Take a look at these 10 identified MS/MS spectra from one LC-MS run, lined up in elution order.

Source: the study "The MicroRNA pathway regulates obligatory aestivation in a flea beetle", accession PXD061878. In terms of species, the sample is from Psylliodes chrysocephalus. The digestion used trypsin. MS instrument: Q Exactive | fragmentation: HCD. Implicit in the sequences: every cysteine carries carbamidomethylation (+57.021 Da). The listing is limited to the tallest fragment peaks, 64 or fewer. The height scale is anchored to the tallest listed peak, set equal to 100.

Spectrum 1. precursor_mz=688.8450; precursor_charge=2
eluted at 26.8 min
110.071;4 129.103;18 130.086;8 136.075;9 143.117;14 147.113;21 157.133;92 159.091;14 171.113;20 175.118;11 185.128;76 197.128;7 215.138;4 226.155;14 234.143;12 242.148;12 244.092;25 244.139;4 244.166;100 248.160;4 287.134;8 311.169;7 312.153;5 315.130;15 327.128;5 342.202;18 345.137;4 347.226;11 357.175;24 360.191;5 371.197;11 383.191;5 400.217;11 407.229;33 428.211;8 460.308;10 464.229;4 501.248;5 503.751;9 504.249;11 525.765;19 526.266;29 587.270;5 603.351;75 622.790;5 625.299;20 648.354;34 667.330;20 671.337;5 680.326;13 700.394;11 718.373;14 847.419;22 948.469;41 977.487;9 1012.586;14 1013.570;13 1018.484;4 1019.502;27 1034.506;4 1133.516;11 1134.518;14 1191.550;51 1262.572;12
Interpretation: LAGDATEDPVYPK with an M+1 precursor, 99%
Theoretical neutral mass: 1374.6667 Da; Measured neutral mass: 1375.675 Da (M+1 peak); Residues whose order the peaks leave open: P9-V10
Marked peaks:
110.071;4(unknown) 129.103;18(y1-H2O) 130.086;8(y1-NH3) 136.075;9(imm Y) 143.117;14(unknown) 147.113;21(y1) 157.133;92(a2) 159.091;14(unknown) 171.113;20(unknown) 175.118;11(unknown) 185.128;76(b2) 197.128;7(int PV) 215.138;4(unknown) 226.155;14(y2-H2O) 234.143;12(unknown) 242.148;12(b3) 244.092;25(int AGD) 244.139;4(unknown) 244.166;100(y2) 248.160;4(unknown) 287.134;8(unknown) 311.169;7(unknown) 312.153;5(int DPV) 315.130;15(int AGDA) 327.128;5(unknown) 342.202;18(unknown) 345.137;4(int GDAT) 347.226;11(unknown) 357.175;24(b4) 360.191;5(int PVY) 371.197;11(unknown) 383.191;5(unknown) 400.217;11(a5) 407.229;33(y3) 428.211;8(b5) 460.308;10(unknown) 464.229;4(unknown) 501.248;5(y9-H2O++) 503.751;9(unknown) 504.249;11(unknown) 525.765;19(unknown) 526.266;29(unknown) 587.270;5(y11-H2O++) 603.351;75(y5) 622.790;5(y12-H2O++) 625.299;20(unknown) 648.354;34(unknown) 667.330;20(unknown) 671.337;5(unknown) 680.326;13(unknown) 700.394;11(unknown) 718.373;14(y6) 847.419;22(y7) 948.469;41(y8) 977.487;9(unknown) 1012.586;14(unknown) 1013.570;13(unknown) 1018.484;4(unknown) 1019.502;27(y9) 1034.506;4(unknown) 1133.516;11(unknown) 1134.518;14(y10) 1191.550;51(y11) 1262.572;12(y12)

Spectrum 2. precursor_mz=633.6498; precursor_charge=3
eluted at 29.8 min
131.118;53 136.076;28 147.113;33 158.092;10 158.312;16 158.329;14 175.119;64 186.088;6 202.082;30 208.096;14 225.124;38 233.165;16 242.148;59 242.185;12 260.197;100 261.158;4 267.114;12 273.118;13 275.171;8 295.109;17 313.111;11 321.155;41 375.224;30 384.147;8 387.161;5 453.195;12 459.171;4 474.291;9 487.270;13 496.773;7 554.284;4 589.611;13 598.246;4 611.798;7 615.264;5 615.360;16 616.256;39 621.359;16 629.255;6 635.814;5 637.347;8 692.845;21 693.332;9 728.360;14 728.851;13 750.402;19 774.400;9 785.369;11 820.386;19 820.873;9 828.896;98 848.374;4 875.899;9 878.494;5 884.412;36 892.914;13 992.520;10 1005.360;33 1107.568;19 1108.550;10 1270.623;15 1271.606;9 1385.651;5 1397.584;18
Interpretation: LQSNANYDNKEFVDLK with an M+1 precursor, 99%
Theoretical neutral mass: 1896.9218 Da; Measured neutral mass: 1897.928 Da (M+1 peak); Residues whose order the peaks leave open: none
Marked peaks:
131.118;53(unknown) 136.076;28(imm Y) 147.113;33(y1) 158.092;10(int NA-CO) 158.312;16(unknown) 158.329;14(unknown) 175.119;64(unknown) 186.088;6(int NA) 202.082;30(int SN) 208.096;14(unknown) 225.124;38(b2-NH3) 233.165;16(unknown) 242.148;59(b2) 242.185;12(y2-H2O) 260.197;100(y2) 261.158;4(unknown) 267.114;12(unknown) 273.118;13(int SNA) 275.171;8(unknown) 295.109;17(unknown) 313.111;11(unknown) 321.155;41(unknown) 375.224;30(y3) 384.147;8(unknown) 387.161;5(int SNAN) 453.195;12(unknown) 459.171;4(unknown) 474.291;9(y4) 487.270;13(unknown) 496.773;7(y8++) 554.284;4(y9++) 589.611;13(unknown) 598.246;4(unknown) 611.798;7(unknown) 615.264;5(unknown) 615.360;16(unknown) 616.256;39(unknown) 621.359;16(y5) 629.255;6(unknown) 635.814;5(y10++) 637.347;8(unknown) 692.845;21(y11++) 693.332;9(unknown) 728.360;14(y12++) 728.851;13(unknown) 750.402;19(y6) 774.400;9(unknown) 785.369;11(y13++) 820.386;19(y14-NH3++) 820.873;9(unknown) 828.896;98(y14++) 848.374;4(unknown) 875.899;9(unknown) 878.494;5(y7) 884.412;36(y15-NH3++) 892.914;13(y15++) 992.520;10(unknown) 1005.360;33(unknown) 1107.568;19(y9) 1108.550;10(unknown) 1270.623;15(y10) 1271.606;9(unknown) 1385.651;5(unknown) 1397.584;18(unknown)

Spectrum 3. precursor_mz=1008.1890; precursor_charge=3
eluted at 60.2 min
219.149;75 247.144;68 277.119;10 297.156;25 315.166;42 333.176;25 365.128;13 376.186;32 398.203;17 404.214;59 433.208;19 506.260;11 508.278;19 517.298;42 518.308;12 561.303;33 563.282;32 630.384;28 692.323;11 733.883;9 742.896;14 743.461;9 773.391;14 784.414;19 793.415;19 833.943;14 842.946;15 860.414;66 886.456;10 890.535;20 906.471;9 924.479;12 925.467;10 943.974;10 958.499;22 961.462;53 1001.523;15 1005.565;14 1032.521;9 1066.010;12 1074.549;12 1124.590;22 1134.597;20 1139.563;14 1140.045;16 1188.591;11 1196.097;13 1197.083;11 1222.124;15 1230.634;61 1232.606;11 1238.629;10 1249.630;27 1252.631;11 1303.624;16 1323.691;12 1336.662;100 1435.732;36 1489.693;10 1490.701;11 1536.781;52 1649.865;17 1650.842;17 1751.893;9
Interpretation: VFEGKPDGKPNTTLTVSDEDFLLLAEGK with an M+2 precursor, 99%
Theoretical neutral mass: 3019.5390 Da; Measured neutral mass: 3021.545 Da (M+2 peak); Residues whose order the peaks leave open: V1-F2, P6-D7, G8-K9, P10-T13, E26-K28
Marked peaks:
219.149;75(a2) 247.144;68(b2) 277.119;10(int FE) 297.156;25(unknown) 315.166;42(y3-H2O) 333.176;25(y3) 365.128;13(unknown) 376.186;32(b3) 398.203;17(int GKPD) 404.214;59(y4) 433.208;19(b4) 506.260;11(unknown) 508.278;19(unknown) 517.298;42(y5) 518.308;12(unknown) 561.303;33(b5) 563.282;32(unknown) 630.384;28(y6) 692.323;11(unknown) 733.883;9(b14-H2O++) 742.896;14(b14++) 743.461;9(y7) 773.391;14(b7) 784.414;19(b15-H2O++) 793.415;19(b15++) 833.943;14(b16-H2O++) 842.946;15(b16++) 860.414;66(unknown) 886.456;10(b17++) 890.535;20(y8) 906.471;9(unknown) 924.479;12(unknown) 925.467;10(unknown) 943.974;10(b18++) 958.499;22(b9) 961.462;53(unknown) 1001.523;15(precursor-H2O+++) 1005.565;14(y9) 1032.521;9(unknown) 1066.010;12(b20++) 1074.549;12(unknown) 1124.590;22(y21++) 1134.597;20(y10) 1139.563;14(unknown) 1140.045;16(unknown) 1188.591;11(unknown) 1196.097;13(b22++) 1197.083;11(unknown) 1222.124;15(y23-NH3++) 1230.634;61(y23++) 1232.606;11(y11-NH3) 1238.629;10(unknown) 1249.630;27(y11) 1252.631;11(b23++) 1303.624;16(unknown) 1323.691;12(unknown) 1336.662;100(y12) 1435.732;36(y13) 1489.693;10(unknown) 1490.701;11(unknown) 1536.781;52(y14) 1649.865;17(y15) 1650.842;17(unknown) 1751.893;9(unknown)

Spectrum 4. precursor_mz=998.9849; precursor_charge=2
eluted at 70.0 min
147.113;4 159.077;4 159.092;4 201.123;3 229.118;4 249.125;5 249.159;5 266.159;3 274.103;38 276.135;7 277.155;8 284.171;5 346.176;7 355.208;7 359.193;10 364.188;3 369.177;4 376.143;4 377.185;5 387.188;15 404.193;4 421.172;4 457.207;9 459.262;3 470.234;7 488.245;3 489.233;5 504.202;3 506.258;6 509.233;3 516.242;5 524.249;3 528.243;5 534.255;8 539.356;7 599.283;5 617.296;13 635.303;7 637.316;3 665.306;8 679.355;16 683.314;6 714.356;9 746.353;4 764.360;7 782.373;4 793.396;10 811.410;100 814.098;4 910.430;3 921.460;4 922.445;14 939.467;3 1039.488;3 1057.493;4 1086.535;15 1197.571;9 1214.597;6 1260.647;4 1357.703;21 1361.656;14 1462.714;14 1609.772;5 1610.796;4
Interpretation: SADLFTFQFQPPFDAHK with an M+1 precursor, 99%
Theoretical neutral mass: 1994.9527 Da; Measured neutral mass: 1995.955 Da (M+1 peak); Residues whose order the peaks leave open: S1-A2
Marked peaks:
147.113;4(y1) 159.077;4(b2) 159.092;4(unknown) 201.123;3(int DL-CO) 229.118;4(int DL) 249.125;5(int FT) 249.159;5(unknown) 266.159;3(y2-H2O) 274.103;38(b3) 276.135;7(int FQ) 277.155;8(unknown) 284.171;5(y2) 346.176;7(unknown) 355.208;7(y3) 359.193;10(a4) 364.188;3(unknown) 369.177;4(b4-H2O) 376.143;4(unknown) 377.185;5(unknown) 387.188;15(b4) 404.193;4(int QFQ) 421.172;4(unknown) 457.207;9(int PPFD) 459.262;3(unknown) 470.234;7(y4) 488.245;3(unknown) 489.233;5(unknown) 504.202;3(unknown) 506.258;6(a5) 509.233;3(unknown) 516.242;5(b5-H2O) 524.249;3(int FTFQ) 528.243;5(int PPFDA) 534.255;8(b5) 539.356;7(unknown) 599.283;5(unknown) 617.296;13(y5) 635.303;7(b6) 637.316;3(unknown) 665.306;8(int PPFDAH) 679.355;16(unknown) 683.314;6(unknown) 714.356;9(y6) 746.353;4(unknown) 764.360;7(b7-H2O) 782.373;4(b7) 793.396;10(y7-H2O) 811.410;100(y7) 814.098;4(unknown) 910.430;3(b8) 921.460;4(y8-H2O) 922.445;14(y8-NH3) 939.467;3(y8) 1039.488;3(b9-H2O) 1057.493;4(b9) 1086.535;15(y9) 1197.571;9(y10-NH3) 1214.597;6(y10) 1260.647;4(unknown) 1357.703;21(unknown) 1361.656;14(y11) 1462.714;14(y12) 1609.772;5(y13) 1610.796;4(unknown)

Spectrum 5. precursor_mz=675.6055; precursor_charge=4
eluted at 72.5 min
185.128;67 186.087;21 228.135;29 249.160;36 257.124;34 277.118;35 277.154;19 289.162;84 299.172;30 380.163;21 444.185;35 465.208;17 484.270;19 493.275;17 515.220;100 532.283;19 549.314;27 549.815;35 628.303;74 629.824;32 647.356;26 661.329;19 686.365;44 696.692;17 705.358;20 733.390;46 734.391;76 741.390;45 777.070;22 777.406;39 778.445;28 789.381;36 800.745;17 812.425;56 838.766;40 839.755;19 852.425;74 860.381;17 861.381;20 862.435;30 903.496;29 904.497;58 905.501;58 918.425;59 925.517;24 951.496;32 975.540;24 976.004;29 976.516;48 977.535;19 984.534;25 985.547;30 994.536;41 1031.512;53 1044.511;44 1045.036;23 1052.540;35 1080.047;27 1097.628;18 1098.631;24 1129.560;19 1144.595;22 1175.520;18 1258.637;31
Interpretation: LANAAVAHSMYVVLNLLEQEKDNR with an M+1 precursor, 99%
Theoretical neutral mass: 2697.3908 Da; Measured neutral mass: 2698.393 Da (M+1 peak); Residues whose order the peaks leave open: A5-V6, S9-Y11, K21-D22, N23-R24
Marked peaks:
185.128;67(b2) 186.087;21(unknown) 228.135;29(unknown) 249.160;36(unknown) 257.124;34(int ANA) 277.118;35(unknown) 277.154;19(unknown) 289.162;84(y2) 299.172;30(b3) 380.163;21(unknown) 444.185;35(unknown) 465.208;17(unknown) 484.270;19(unknown) 493.275;17(unknown) 515.220;100(unknown) 532.283;19(y4) 549.314;27(unknown) 549.815;35(unknown) 628.303;74(unknown) 629.824;32(y10++) 647.356;26(unknown) 661.329;19(y5) 686.365;44(y11++) 696.692;17(y17+++) 705.358;20(unknown) 733.390;46(unknown) 734.391;76(unknown) 741.390;45(unknown) 777.070;22(y20+++) 777.406;39(y20+++ 13C) 778.445;28(unknown) 789.381;36(y6) 800.745;17(y21+++) 812.425;56(unknown) 838.766;40(y22+++) 839.755;19(unknown) 852.425;74(unknown) 860.381;17(unknown) 861.381;20(unknown) 862.435;30(y23+++) 903.496;29(unknown) 904.497;58(unknown) 905.501;58(unknown) 918.425;59(y7) 925.517;24(unknown) 951.496;32(unknown) 975.540;24(unknown) 976.004;29(y16++) 976.516;48(unknown) 977.535;19(unknown) 984.534;25(unknown) 985.547;30(unknown) 994.536;41(unknown) 1031.512;53(y8) 1044.511;44(unknown) 1045.036;23(unknown) 1052.540;35(unknown) 1080.047;27(y18++) 1097.628;18(unknown) 1098.631;24(unknown) 1129.560;19(b11) 1144.595;22(y9) 1175.520;18(unknown) 1258.637;31(y10)

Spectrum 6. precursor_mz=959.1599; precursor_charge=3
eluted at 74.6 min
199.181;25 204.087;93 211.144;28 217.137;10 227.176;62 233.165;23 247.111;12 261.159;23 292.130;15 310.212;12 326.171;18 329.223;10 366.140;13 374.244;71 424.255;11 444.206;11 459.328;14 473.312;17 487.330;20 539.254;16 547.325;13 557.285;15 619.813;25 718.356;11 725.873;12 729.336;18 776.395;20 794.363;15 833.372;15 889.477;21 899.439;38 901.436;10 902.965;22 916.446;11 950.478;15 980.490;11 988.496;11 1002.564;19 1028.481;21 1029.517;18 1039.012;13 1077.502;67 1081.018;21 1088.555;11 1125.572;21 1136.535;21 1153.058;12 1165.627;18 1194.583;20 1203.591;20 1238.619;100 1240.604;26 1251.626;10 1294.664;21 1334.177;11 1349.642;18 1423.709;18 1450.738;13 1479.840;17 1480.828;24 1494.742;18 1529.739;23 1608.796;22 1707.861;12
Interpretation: LLFIVQGETSTGVYQPLEGLGDICHK with an M+1 precursor, 85% or something unlisted, 15%
Theoretical neutral mass: 2873.4633 Da; Measured neutral mass: 2874.458 Da (M+1 peak); Residues whose order the peaks leave open: V5-Q6, G7-V13, Y14-Q15, P16-L17, G19-L20, G21-D22, C24-K26
Marked peaks:
199.181;25(a2) 204.087;93(unknown) 211.144;28(unknown) 217.137;10(unknown) 227.176;62(b2) 233.165;23(unknown) 247.111;12(unknown) 261.159;23(unknown) 292.130;15(unknown) 310.212;12(unknown) 326.171;18(unknown) 329.223;10(unknown) 366.140;13(unknown) 374.244;71(b3) 424.255;11(unknown) 444.206;11(y3) 459.328;14(unknown) 473.312;17(int LFIV) 487.330;20(b4) 539.254;16(unknown) 547.325;13(unknown) 557.285;15(y4) 619.813;25(y11++) 718.356;11(unknown) 725.873;12(unknown) 729.336;18(y6) 776.395;20(unknown) 794.363;15(unknown) 833.372;15(unknown) 889.477;21(unknown) 899.439;38(y8) 901.436;10(unknown) 902.965;22(unknown) 916.446;11(unknown) 950.478;15(unknown) 980.490;11(unknown) 988.496;11(unknown) 1002.564;19(unknown) 1028.481;21(y9) 1029.517;18(unknown) 1039.012;13(unknown) 1077.502;67(unknown) 1081.018;21(y20++) 1088.555;11(unknown) 1125.572;21(unknown) 1136.535;21(y21-NH3++) 1153.058;12(unknown) 1165.627;18(unknown) 1194.583;20(y22++) 1203.591;20(unknown) 1238.619;100(y11) 1240.604;26(unknown) 1251.626;10(unknown) 1294.664;21(unknown) 1334.177;11(unknown) 1349.642;18(y12-NH3) 1423.709;18(unknown) 1450.738;13(unknown) 1479.840;17(unknown) 1480.828;24(unknown) 1494.742;18(unknown) 1529.739;23(y13) 1608.796;22(unknown) 1707.861;12(unknown)

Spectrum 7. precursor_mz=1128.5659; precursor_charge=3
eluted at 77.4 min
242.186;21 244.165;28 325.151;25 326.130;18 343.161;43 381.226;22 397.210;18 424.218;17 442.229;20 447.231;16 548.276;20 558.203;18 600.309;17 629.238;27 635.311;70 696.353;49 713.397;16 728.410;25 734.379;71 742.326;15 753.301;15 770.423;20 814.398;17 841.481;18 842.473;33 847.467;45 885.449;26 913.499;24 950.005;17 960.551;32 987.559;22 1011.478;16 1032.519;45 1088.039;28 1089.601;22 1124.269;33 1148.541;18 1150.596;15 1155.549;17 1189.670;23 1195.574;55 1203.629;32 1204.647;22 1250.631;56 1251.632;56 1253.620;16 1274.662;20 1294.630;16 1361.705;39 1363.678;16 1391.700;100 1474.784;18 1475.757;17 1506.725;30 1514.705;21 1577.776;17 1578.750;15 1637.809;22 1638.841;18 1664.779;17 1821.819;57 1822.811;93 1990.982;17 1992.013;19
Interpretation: LLKPGGQ(+0.98)LFLTFGDETSADPVYFDFLEHPK with an M+1 precursor, 85% or something unlisted, 15%
Theoretical neutral mass: 3381.6809 Da; Measured neutral mass: 3382.676 Da (M+1 peak); Residues whose order the peaks leave open: P4-T16, F25-E27, P29-K30
Marked peaks:
242.186;21(unknown) 244.165;28(y2) 325.151;25(unknown) 326.130;18(unknown) 343.161;43(unknown) 381.226;22(y3) 397.210;18(unknown) 424.218;17(unknown) 442.229;20(unknown) 447.231;16(unknown) 548.276;20(unknown) 558.203;18(unknown) 600.309;17(unknown) 629.238;27(unknown) 635.311;70(unknown) 696.353;49(y11++) 713.397;16(unknown) 728.410;25(unknown) 734.379;71(unknown) 742.326;15(unknown) 753.301;15(unknown) 770.423;20(y6) 814.398;17(unknown) 841.481;18(unknown) 842.473;33(unknown) 847.467;45(unknown) 885.449;26(y7) 913.499;24(unknown) 950.005;17(unknown) 960.551;32(unknown) 987.559;22(unknown) 1011.478;16(unknown) 1032.519;45(y8) 1088.039;28(unknown) 1089.601;22(unknown) 1124.269;33(unknown) 1148.541;18(unknown) 1150.596;15(unknown) 1155.549;17(unknown) 1189.670;23(unknown) 1195.574;55(y9) 1203.629;32(unknown) 1204.647;22(unknown) 1250.631;56(unknown) 1251.632;56(unknown) 1253.620;16(unknown) 1274.662;20(unknown) 1294.630;16(y10) 1361.705;39(unknown) 1363.678;16(unknown) 1391.700;100(y11) 1474.784;18(unknown) 1475.757;17(unknown) 1506.725;30(y12) 1514.705;21(y27++) 1577.776;17(y13) 1578.750;15(y28++) 1637.809;22(unknown) 1638.841;18(unknown) 1664.779;17(y14) 1821.819;57(unknown) 1822.811;93(unknown) 1990.982;17(unknown) 1992.013;19(b19)

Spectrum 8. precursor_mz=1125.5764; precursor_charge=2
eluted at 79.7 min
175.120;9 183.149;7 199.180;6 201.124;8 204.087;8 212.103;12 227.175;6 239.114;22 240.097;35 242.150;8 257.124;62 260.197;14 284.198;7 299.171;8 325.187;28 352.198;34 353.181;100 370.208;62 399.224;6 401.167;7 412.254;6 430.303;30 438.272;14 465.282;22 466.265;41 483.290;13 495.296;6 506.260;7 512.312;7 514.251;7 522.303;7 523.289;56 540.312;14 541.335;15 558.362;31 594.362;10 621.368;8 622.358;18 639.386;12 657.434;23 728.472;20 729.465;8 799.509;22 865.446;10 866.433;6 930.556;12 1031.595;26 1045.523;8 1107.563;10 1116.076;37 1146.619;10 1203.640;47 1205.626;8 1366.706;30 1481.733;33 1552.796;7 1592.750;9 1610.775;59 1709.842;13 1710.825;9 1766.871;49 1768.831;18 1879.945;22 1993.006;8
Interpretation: QQLLGVEDYGDTMAAVQGLLK with an M+1 precursor, 99%
Theoretical neutral mass: 2248.1409 Da; Measured neutral mass: 2249.138 Da (M+1 peak); Residues whose order the peaks leave open: G18-L19, L20-K21
Marked peaks:
175.120;9(unknown) 183.149;7(unknown) 199.180;6(int LL-CO) 201.124;8(unknown) 204.087;8(unknown) 212.103;12(unknown) 227.175;6(int LL) 239.114;22(b2-H2O) 240.097;35(b2-NH3) 242.150;8(int QL) 257.124;62(b2) 260.197;14(y2) 284.198;7(int LLG) 299.171;8(int AVQ) 325.187;28(unknown) 352.198;34(b3-H2O) 353.181;100(b3-NH3) 370.208;62(b3) 399.224;6(int LGVE) 401.167;7(int GVED) 412.254;6(int QLLG) 430.303;30(y4) 438.272;14(unknown) 465.282;22(b4-H2O) 466.265;41(b4-NH3) 483.290;13(b4) 495.296;6(unknown) 506.260;7(unknown) 512.312;7(unknown) 514.251;7(unknown) 522.303;7(b5-H2O) 523.289;56(b5-NH3) 540.312;14(b5) 541.335;15(y5-NH3) 558.362;31(y5) 594.362;10(unknown) 621.368;8(b6-H2O) 622.358;18(b6-NH3) 639.386;12(b6) 657.434;23(y6) 728.472;20(y7) 729.465;8(unknown) 799.509;22(y8) 865.446;10(b8-H2O) 866.433;6(b8-NH3) 930.556;12(y9) 1031.595;26(y10) 1045.523;8(unknown) 1107.563;10(unknown) 1116.076;37(precursor-H2O++) 1146.619;10(y11) 1203.640;47(y12) 1205.626;8(unknown) 1366.706;30(y13) 1481.733;33(y14) 1552.796;7(unknown) 1592.750;9(unknown) 1610.775;59(y15) 1709.842;13(y16) 1710.825;9(unknown) 1766.871;49(y17) 1768.831;18(unknown) 1879.945;22(y18) 1993.006;8(unknown)

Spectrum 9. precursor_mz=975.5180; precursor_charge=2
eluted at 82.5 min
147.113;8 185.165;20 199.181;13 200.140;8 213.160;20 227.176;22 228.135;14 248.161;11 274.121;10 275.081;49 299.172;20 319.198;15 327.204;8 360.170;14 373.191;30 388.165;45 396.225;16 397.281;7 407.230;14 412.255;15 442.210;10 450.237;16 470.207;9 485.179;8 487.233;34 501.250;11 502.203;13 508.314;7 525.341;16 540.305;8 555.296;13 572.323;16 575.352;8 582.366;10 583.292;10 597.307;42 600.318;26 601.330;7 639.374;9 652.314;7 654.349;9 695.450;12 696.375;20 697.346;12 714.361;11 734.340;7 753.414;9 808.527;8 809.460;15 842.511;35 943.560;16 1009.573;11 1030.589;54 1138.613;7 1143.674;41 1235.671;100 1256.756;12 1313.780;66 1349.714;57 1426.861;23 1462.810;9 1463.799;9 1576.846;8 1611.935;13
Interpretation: VLCNINPESLLVFMATK with an M+1 precursor, 99%
Theoretical neutral mass: 1948.0162 Da; Measured neutral mass: 1949.021 Da (M+1 peak); Residues whose order the peaks leave open: V1-L2, S9-L10
Marked peaks:
147.113;8(y1) 185.165;20(a2) 199.181;13(int LL-CO) 200.140;8(int NI-CO) 213.160;20(b2) 227.176;22(int LL) 228.135;14(int NI) 248.161;11(y2) 274.121;10(int LC) 275.081;49(int CN) 299.172;20(unknown) 319.198;15(y3) 327.204;8(unknown) 360.170;14(unknown) 373.191;30(b3) 388.165;45(int LCN) 396.225;16(unknown) 397.281;7(unknown) 407.230;14(unknown) 412.255;15(unknown) 442.210;10(unknown) 450.237;16(y4) 470.207;9(b4-NH3) 485.179;8(unknown) 487.233;34(b4) 501.250;11(int LCNI) 502.203;13(unknown) 508.314;7(unknown) 525.341;16(unknown) 540.305;8(int PESLL) 555.296;13(unknown) 572.323;16(a5) 575.352;8(unknown) 582.366;10(unknown) 583.292;10(b5-NH3) 597.307;42(y5) 600.318;26(b5) 601.330;7(unknown) 639.374;9(int PESLLV) 652.314;7(unknown) 654.349;9(unknown) 695.450;12(unknown) 696.375;20(y6) 697.346;12(unknown) 714.361;11(b6) 734.340;7(unknown) 753.414;9(unknown) 808.527;8(unknown) 809.460;15(y7) 842.511;35(unknown) 943.560;16(unknown) 1009.573;11(y9) 1030.589;54(unknown) 1138.613;7(y10) 1143.674;41(unknown) 1235.671;100(y11) 1256.756;12(unknown) 1313.780;66(unknown) 1349.714;57(y12) 1426.861;23(unknown) 1462.810;9(y13) 1463.799;9(unknown) 1576.846;8(y14) 1611.935;13(unknown)

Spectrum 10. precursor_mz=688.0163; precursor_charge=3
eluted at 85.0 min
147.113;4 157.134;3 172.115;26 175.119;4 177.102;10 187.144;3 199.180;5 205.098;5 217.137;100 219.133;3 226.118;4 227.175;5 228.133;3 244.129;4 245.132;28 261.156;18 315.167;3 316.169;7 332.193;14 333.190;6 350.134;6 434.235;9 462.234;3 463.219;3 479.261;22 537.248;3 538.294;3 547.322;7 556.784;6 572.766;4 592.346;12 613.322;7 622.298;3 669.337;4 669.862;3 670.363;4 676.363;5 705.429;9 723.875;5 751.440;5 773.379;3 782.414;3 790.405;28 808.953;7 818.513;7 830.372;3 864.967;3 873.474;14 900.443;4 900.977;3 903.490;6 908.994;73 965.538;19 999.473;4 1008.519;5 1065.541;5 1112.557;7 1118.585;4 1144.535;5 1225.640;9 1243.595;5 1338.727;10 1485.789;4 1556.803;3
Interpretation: GFYGEYILNTINELTGTR with an M+1 precursor, 90%
Theoretical neutral mass: 2060.0215 Da; Measured neutral mass: 2061.027 Da (M+1 peak); Residues whose order the peaks leave open: G1-F2, Y3-I7, N9-T10, G16-T17
Marked peaks:
147.113;4(unknown) 157.134;3(unknown) 172.115;26(unknown) 175.119;4(y1) 177.102;10(a2) 187.144;3(unknown) 199.180;5(unknown) 205.098;5(b2) 217.137;100(unknown) 219.133;3(unknown) 226.118;4(unknown) 227.175;5(unknown) 228.133;3(unknown) 244.129;4(unknown) 245.132;28(unknown) 261.156;18(unknown) 315.167;3(unknown) 316.169;7(unknown) 332.193;14(unknown) 333.190;6(y3) 350.134;6(unknown) 434.235;9(y4) 462.234;3(unknown) 463.219;3(unknown) 479.261;22(unknown) 537.248;3(unknown) 538.294;3(unknown) 547.322;7(y5) 556.784;6(unknown) 572.766;4(unknown) 592.346;12(unknown) 613.322;7(unknown) 622.298;3(unknown) 669.337;4(unknown) 669.862;3(unknown) 670.363;4(unknown) 676.363;5(y6) 705.429;9(unknown) 723.875;5(unknown) 751.440;5(unknown) 773.379;3(y7-NH3) 782.414;3(unknown) 790.405;28(y7) 808.953;7(unknown) 818.513;7(unknown) 830.372;3(b7) 864.967;3(unknown) 873.474;14(unknown) 900.443;4(unknown) 900.977;3(unknown) 903.490;6(y8) 908.994;73(unknown) 965.538;19(unknown) 999.473;4(unknown) 1008.519;5(unknown) 1065.541;5(unknown) 1112.557;7(unknown) 1118.585;4(y10) 1144.535;5(unknown) 1225.640;9(unknown) 1243.595;5(unknown) 1338.727;10(unknown) 1485.789;4(unknown) 1556.803;3(unknown)